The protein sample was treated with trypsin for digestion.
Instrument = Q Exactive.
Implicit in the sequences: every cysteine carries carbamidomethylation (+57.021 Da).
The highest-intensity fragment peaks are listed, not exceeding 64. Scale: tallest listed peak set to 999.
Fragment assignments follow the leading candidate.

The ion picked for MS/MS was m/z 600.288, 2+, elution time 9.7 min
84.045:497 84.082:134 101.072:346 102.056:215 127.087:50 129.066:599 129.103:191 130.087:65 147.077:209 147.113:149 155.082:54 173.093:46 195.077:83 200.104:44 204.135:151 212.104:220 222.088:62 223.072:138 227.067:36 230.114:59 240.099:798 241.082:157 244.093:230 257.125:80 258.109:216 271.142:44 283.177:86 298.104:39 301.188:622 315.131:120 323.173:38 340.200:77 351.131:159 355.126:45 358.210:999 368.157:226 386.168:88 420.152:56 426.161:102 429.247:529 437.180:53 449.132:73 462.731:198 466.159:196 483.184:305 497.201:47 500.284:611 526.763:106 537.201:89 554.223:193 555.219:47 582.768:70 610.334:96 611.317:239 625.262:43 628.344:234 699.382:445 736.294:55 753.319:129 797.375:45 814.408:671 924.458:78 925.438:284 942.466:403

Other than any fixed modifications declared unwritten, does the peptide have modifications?
No, none.

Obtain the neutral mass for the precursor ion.
By the relation M = (m/z − 1.00728) × 2, M is 1198.561 Da.

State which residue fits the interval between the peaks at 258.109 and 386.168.
The distance between the peaks is 128.059, which fits the residue mass of glutamine (Q), 128.059.

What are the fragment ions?
mz,ion
147.113,y1
204.135,y2
301.188,y3
358.210,y4
429.247,y5
500.284,y6
628.344,y7
699.382,y8
814.408,y9
942.466,y10
258.109,b2
386.168,b3
129.103,y1-H2O
130.087,y1-NH3
283.177,y3-H2O
340.200,y4-H2O
611.317,y7-NH3
797.375,y9-NH3
924.458,y10-H2O
925.438,y10-NH3
462.731,y10-H2O²⁺
526.763,y11-H2O²⁺
240.099,b2-H2O
241.082,b2-NH3
368.157,b3-H2O
483.184,b4-H2O
554.223,b5-H2O
753.319,b7-H2O
102.056,a1
230.114,a2
127.087,internal GP-CO
129.066,internal AG
155.082,internal GP
200.104,internal AQ
212.104,internal GPG
244.093,internal QD
257.125,internal QQ
271.142,internal AQA
315.131,internal QDA
84.045,imm E-H2O
84.082,imm K-NH3
101.072,imm Q

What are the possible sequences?
  EQQDAQAAGPGK | 0.99

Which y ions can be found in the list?
y1, y2, y3, y4, y5, y6, y7, y8, y9 and y10.

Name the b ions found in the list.
b2 and b3.